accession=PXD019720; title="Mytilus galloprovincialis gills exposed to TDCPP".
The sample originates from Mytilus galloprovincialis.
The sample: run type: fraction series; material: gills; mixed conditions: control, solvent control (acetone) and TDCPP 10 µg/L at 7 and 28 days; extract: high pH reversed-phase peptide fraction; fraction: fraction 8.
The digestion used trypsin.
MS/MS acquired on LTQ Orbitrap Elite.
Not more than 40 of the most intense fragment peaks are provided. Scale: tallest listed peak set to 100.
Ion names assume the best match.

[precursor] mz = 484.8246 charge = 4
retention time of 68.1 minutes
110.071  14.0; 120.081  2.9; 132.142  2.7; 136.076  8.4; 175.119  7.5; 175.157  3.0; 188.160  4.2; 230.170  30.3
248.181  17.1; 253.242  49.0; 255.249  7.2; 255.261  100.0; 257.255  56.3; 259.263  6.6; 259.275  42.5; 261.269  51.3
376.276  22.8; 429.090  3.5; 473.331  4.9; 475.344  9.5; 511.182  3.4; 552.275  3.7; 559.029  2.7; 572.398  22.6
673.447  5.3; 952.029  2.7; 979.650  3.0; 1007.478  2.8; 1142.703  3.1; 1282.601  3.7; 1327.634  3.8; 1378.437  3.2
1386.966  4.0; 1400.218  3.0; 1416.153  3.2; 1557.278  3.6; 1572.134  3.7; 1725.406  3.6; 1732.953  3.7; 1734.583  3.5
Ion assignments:
y1 +K[TMT6plex]	376.276
y2 +V	475.344
y3 +P	572.398
y4 +T	673.447
immonium Y	136.076
tag ion	230.170
Proposed sequence: [TMT6plex]-K[TMT6plex]K[TMT6plex]GYVTPVK[TMT6plex]
Conf.: very likely, 90%
Theoretical neutral mass: 1935.2692 Da; Bonds covered: 4 of 8; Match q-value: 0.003; Precursor neutral mass: 1935.269 Da; Residues the ladder does not order: K1-V5